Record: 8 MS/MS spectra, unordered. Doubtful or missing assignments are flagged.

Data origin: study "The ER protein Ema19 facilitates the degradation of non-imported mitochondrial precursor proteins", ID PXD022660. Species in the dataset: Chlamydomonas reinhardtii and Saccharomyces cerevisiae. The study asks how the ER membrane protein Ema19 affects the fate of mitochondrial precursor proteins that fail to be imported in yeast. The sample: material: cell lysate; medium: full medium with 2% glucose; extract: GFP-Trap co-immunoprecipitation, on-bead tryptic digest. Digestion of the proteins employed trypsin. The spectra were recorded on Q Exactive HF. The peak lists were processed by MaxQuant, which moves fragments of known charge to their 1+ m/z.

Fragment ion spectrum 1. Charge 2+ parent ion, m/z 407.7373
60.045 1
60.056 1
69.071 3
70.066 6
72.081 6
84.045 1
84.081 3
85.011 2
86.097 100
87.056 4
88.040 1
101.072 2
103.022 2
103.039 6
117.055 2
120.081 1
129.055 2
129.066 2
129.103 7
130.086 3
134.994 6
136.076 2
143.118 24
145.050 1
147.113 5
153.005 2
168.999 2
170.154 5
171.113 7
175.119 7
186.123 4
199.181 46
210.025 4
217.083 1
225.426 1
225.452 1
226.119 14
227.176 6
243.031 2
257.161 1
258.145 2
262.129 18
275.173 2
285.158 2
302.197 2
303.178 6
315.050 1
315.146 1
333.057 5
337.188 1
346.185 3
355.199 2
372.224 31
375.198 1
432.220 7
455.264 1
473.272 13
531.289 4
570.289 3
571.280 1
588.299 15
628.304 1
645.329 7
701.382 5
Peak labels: {"y1 +K": 147.11, "y2 +Q": 275.17, "y3 +P": 372.22, "y4 +T": 473.27, "y5 +D": 588.30, "y6 +I": 701.38, "b2 +II": 227.18, "y1-H2O": 129.10, "y1-NH3": 130.09, "y2-H2O": 257.16, "y2-NH3": 258.15, "y3-NH3": 355.20, "y4-H2O": 455.26, "y5-H2O": 570.29, "a2": 199.18, "internal DT": 217.08, "internal PQ": 226.12, "imm(P)": 70.07, "imm(Q-NH3)": 84.05, "imm(K-NH3)": 84.08, "imm(L/I)": 86.10, "imm(D)": 88.04, "imm(Q)": 101.07}
Interpretation: IIDTPQK
Conf.: high, 95%

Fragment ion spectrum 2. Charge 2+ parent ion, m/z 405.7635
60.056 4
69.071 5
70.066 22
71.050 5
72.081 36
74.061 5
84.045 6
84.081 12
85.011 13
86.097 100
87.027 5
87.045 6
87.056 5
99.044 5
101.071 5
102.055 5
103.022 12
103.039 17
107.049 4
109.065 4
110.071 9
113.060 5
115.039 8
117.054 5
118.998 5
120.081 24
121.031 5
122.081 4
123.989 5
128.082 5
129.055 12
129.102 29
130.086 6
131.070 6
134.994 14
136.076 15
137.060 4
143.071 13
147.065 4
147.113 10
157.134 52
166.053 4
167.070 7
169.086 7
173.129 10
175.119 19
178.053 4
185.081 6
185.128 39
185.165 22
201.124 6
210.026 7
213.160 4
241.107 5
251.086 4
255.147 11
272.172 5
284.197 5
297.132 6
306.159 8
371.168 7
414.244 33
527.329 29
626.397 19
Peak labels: {"y1 +R": 175.12, "y2 +P": 272.17, "y4 +AA": 414.24, "y5 +I": 527.33, "y6 +V": 626.40, "b2 +AI": 185.13, "b3 +V": 284.20, "y2-NH3": 255.15, "a2": 157.13, "internal IV-CO": 185.17, "internal IV": 213.16, "imm(P)": 70.07, "imm(V)": 72.08, "imm(L/I)": 86.10}
Interpretation: AIVIAAPR
Conf.: moderate, 65%
Also possible: another sequence or form - very low, 35%

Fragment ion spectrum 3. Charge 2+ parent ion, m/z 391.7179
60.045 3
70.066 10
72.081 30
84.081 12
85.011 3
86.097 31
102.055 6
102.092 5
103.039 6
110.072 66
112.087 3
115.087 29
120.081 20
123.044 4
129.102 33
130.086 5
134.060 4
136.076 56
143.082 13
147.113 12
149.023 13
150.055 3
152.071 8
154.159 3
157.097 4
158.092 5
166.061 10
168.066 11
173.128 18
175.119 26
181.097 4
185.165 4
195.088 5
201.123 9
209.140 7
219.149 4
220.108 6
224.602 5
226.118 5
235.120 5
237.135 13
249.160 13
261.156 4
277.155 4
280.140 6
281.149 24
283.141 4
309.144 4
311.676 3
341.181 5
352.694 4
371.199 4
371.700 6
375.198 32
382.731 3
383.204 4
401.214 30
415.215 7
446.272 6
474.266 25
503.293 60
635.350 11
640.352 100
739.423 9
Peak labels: none made
Interpretation: not identified

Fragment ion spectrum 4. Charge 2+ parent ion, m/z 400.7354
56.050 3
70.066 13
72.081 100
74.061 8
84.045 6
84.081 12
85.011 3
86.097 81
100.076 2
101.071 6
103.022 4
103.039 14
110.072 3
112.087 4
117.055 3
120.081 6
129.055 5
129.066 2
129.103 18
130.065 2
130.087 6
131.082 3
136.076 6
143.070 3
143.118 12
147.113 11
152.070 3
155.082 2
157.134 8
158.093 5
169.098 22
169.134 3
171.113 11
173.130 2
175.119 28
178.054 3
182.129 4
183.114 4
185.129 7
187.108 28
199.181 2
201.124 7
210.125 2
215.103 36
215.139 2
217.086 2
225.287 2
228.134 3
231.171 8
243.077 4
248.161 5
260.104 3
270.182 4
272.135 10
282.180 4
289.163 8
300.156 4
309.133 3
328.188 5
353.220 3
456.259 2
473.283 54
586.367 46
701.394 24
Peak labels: {"y1 +R": 175.12, "y2 +N": 289.16, "y4 +AL": 473.28, "y5 +L": 586.37, "y6 +D": 701.39, "b2 +VD": 215.10, "b3 +L": 328.19, "y1-NH3": 158.09, "y2-NH3": 272.14, "y4-NH3": 456.26, "a2": 187.11, "internal LA-CO": 157.13, "internal LA": 185.13, "internal LN": 228.13, "internal DLA": 300.16, "imm(V)": 72.08, "imm(L/I)": 86.10, "imm(R-NH3)": 112.09}
Interpretation: VDLALNR
Conf.: moderate, 75%
Also possible: another sequence or form - very low, 25%

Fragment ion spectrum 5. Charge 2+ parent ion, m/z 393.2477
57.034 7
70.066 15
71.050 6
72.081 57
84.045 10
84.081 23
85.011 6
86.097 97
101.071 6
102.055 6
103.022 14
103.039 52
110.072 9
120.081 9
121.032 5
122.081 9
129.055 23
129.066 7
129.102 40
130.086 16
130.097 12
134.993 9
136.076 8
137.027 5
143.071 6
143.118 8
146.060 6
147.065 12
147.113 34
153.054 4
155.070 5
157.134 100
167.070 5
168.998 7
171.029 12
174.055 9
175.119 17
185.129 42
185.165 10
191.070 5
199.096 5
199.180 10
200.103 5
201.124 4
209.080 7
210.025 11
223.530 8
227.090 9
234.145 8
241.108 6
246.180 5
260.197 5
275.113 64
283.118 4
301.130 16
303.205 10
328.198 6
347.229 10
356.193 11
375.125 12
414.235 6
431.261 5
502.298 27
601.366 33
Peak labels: {"y1 +K": 147.11, "y2 +V": 246.18, "y3 +G": 303.21, "y4 +Q": 431.26, "y5 +A": 502.30, "y6 +V": 601.37, "b2 +AL": 185.13, "y1-H2O": 129.10, "y1-NH3": 130.09, "y4-NH3": 414.24, "a2": 157.13, "internal AQ": 200.10, "internal VAQG": 356.19, "imm(V)": 72.08, "imm(Q-NH3)": 84.05, "imm(K-NH3)": 84.08, "imm(L/I)": 86.10, "imm(Q)": 101.07}
Interpretation: ALVAQGVK
Conf.: high, 95%

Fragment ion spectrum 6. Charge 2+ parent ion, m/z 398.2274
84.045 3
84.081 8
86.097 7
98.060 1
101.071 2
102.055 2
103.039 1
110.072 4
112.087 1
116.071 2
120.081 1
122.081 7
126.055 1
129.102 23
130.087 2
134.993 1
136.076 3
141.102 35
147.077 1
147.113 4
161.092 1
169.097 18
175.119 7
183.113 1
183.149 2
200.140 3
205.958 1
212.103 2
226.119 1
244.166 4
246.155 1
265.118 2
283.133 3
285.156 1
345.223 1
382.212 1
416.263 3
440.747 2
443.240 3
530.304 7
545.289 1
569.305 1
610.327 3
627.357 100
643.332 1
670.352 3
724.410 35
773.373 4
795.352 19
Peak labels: {"y1 +R": 175.12, "y2 +A": 246.16, "y3 +V": 345.22, "y4 +A": 416.26, "y5 +N": 530.30, "y6 +P": 627.36, "y7 +P": 724.41, "b2 +AP": 169.10, "y6-NH3": 610.33, "a2": 141.10, "internal PN": 212.10, "internal NAV": 285.16, "internal PNAV": 382.21, "imm(R-NH3)": 112.09}
Interpretation: APPNAVAR
Conf.: very high, 99%

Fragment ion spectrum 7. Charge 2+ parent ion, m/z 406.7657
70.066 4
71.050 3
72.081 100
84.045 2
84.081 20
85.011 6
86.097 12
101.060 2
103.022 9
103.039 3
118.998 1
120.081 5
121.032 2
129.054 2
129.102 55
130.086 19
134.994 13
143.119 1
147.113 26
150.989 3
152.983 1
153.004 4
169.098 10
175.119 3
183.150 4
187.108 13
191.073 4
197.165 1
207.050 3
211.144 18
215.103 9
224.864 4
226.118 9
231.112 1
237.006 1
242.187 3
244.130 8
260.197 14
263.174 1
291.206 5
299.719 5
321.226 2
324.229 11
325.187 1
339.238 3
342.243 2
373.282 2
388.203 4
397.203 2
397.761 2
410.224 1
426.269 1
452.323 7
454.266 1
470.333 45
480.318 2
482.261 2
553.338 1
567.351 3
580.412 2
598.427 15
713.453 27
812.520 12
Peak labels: {"y1 +K": 147.11, "y2 +L": 260.20, "y3 +L": 373.28, "y4 +P": 470.33, "y5 +K": 598.43, "y5++": 299.72, "y6 +D": 713.45, "b2 +VD": 215.10, "b5 +KPL": 553.34, "y1-H2O": 129.10, "y1-NH3": 130.09, "y2-H2O": 242.19, "y4-H2O": 452.32, "y5-NH3++": 291.21, "b3-H2O": 325.19, "a2": 187.11, "precursor-H2O++": 397.76, "precursor": 812.52, "internal PL-CO": 183.15, "internal PL": 211.14, "internal DK": 244.13, "internal PLL": 324.23, "internal KPL": 339.24, "internal DKPL": 454.27, "imm(P)": 70.07, "imm(V)": 72.08, "imm(K-NH3)": 84.08, "imm(L/I)": 86.10}
Interpretation: VDKPLLK
Conf.: high, 95%

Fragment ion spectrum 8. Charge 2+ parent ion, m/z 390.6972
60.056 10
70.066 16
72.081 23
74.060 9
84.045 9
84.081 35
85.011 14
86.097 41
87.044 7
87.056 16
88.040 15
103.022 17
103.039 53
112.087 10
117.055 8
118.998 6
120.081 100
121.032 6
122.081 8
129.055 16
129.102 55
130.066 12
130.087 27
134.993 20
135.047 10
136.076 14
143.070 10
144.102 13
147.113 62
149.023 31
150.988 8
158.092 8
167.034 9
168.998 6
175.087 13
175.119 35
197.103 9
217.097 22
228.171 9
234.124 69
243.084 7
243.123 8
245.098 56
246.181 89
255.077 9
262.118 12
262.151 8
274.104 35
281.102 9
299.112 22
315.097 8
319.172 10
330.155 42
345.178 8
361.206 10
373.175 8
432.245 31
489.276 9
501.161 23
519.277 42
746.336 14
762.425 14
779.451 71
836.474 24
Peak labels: {"y1 +K": 147.11, "y2 +V": 246.18, "y3 +D": 361.21, "y4 +A": 432.25, "y5 +S": 519.28, "b2 +NF": 262.12, "y1-H2O": 129.10, "y1-NH3": 130.09, "y2-H2O": 228.17, "a1": 87.06, "a2": 234.12, "internal SAD": 274.10, "imm(V)": 72.08, "imm(K-NH3)": 84.08, "imm(D)": 88.04, "imm(F)": 120.08}
Interpretation: NFSADVK
Conf.: high, 90%